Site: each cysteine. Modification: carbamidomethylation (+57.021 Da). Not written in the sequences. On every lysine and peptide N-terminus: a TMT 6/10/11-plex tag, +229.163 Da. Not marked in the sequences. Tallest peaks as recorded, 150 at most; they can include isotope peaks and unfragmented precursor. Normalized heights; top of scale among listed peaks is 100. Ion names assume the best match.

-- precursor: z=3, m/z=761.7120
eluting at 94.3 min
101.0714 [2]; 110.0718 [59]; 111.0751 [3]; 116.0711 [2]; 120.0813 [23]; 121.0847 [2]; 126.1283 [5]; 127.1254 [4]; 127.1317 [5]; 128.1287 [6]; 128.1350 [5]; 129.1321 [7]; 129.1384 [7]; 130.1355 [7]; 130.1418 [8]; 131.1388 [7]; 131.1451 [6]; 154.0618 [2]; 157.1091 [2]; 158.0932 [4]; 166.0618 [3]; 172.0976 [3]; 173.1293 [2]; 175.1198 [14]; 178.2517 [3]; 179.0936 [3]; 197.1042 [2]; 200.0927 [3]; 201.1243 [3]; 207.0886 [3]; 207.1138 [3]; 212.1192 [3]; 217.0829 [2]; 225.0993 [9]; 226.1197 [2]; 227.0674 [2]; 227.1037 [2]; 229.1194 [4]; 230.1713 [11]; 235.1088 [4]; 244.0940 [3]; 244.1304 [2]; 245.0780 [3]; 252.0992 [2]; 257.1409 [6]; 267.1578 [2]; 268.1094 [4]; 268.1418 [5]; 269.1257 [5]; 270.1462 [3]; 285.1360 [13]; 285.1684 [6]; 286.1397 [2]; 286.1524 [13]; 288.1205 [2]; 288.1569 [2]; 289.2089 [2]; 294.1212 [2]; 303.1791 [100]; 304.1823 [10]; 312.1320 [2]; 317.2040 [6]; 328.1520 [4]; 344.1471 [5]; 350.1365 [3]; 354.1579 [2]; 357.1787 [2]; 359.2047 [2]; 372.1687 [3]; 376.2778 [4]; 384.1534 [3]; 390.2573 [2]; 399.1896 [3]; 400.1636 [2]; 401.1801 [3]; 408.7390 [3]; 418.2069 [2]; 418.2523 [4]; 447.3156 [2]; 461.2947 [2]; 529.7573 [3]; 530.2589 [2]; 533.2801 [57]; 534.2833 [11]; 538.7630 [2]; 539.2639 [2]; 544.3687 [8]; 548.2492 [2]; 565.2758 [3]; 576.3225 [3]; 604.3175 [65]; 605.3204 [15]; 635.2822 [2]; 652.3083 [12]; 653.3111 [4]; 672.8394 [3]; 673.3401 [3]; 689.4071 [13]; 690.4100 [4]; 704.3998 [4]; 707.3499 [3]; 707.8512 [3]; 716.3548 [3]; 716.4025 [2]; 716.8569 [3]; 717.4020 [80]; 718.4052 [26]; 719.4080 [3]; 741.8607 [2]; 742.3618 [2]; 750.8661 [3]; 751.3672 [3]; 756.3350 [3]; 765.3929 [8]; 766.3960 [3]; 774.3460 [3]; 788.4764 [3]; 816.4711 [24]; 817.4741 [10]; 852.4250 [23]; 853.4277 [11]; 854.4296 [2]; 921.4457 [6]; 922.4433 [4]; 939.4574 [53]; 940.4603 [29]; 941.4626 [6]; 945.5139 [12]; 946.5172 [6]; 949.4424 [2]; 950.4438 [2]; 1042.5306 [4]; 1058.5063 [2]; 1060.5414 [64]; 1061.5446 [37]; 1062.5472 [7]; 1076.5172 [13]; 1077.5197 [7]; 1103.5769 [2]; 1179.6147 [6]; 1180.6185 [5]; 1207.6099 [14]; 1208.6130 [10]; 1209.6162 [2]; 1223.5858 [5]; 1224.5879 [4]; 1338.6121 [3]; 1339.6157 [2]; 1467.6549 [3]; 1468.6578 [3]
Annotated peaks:
  101.07 imm Q
  110.07 imm H
  111.08 imm H isotope
  120.08 imm F
  121.08 imm F isotope
  126.13 reporter
  127.13 reporter
  127.13 reporter
  128.13 reporter
  128.14 reporter
  129.13 reporter
  129.14 reporter
  130.14 reporter
  130.14 reporter
  131.14 reporter
  131.15 reporter
  157.11 y1-H2O
  158.09 y1-NH3
  173.13 internal SI-CO
  175.12 y1
  197.10 internal HS-CO
  201.12 internal SI
  207.09 internal HS-H2O
  207.11 internal SF-CO
  217.08 internal TD
  225.10 internal HS
  227.07 internal ED-H2O
  229.12 internal VE
  230.17 intact tag
  235.11 internal SF
  244.09 internal DQ
  245.08 internal ED
  257.14 internal FH-CO
  270.15 internal SSI-H2O
  285.14 internal FH
  285.17 y2-H2O
  286.14 internal FH isotope
  286.15 y2-NH3
  288.12 internal TDA
  288.16 internal SSI
  289.21 a1
  294.12 internal HSS-H2O
  303.18 y2
  304.18 y2 isotope
  312.13 internal HSS
  317.20 b1
  344.15 internal VED
  350.14 internal SFD
  354.16 internal FHS-H2O
  372.17 internal FHS
  390.26 a2
  400.16 internal DFH
  401.18 y3-NH3
  418.21 y3
  418.25 b2
  529.76 y9-H2O++
  530.26 y9-H2O++ isotope
  533.28 b3
  534.28 b3 isotope
  538.76 y9++
  539.26 y9++ isotope
  548.25 y4-NH3
  565.28 y4
  576.32 a4
  604.32 b4
  605.32 b4 isotope
  635.28 y5-NH3
  652.31 y5
  653.31 y5 isotope
  672.84 b10++
  673.34 b10++ isotope
  689.41 a5
  690.41 a5 isotope
  707.35 b11-H2O++
  707.85 b11-H2O++ isotope
  716.35 b11++
  716.86 b11++ isotope
  717.40 b5
  718.41 b5 isotope
  719.41 b5 2nd isotope
  750.87 b12-H2O++
  751.37 b12-H2O++ isotope
  765.39 y6
  766.40 y6 isotope
  788.48 a6
  816.47 b6
  817.47 b6 isotope
  852.43 y7
  853.43 y7 isotope
  854.43 y7 2nd isotope
  921.45 y8-H2O
  922.44 y8-H2O isotope
  939.46 y8
  940.46 y8 isotope
  941.46 y8 2nd isotope
  945.51 b7
  946.52 b7 isotope
  1042.53 b8-H2O
  1058.51 y9-H2O
  1060.54 b8
  1061.54 b8 isotope
  1062.55 b8 2nd isotope
  1076.52 y9
  1077.52 y9 isotope
  1179.61 a9
  1180.62 a9 isotope
  1207.61 b9
  1208.61 b9 isotope
  1209.62 b9 2nd isotope
  1223.59 y10
  1224.59 y10 isotope
  1338.61 y11
  1339.62 y11 isotope
  1467.65 y12
  1468.66 y12 isotope
Shortlist: {"STDALVEDFHSSISFDQR": 0.99}
Molecular formula: C96[13C]4H152N25[15N]O35 | Precursor error: +5.4 ppm | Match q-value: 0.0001 | Organism: Desulfitobacterium hafniense | Neutral mass: 2282.114 Da | Order not shown by the fragments: none

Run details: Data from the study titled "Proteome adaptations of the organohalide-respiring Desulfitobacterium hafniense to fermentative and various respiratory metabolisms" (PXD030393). Source organism: Desulfitobacterium hafniense DCB-2. The sample: strain: DCB-2; material: cells; extract: OFF-Gel peptide fraction; fraction: 01. Proteins were proteolysed with trypsin. Fragmentation by HCD; spectra measured on Orbitrap Fusion Lumos.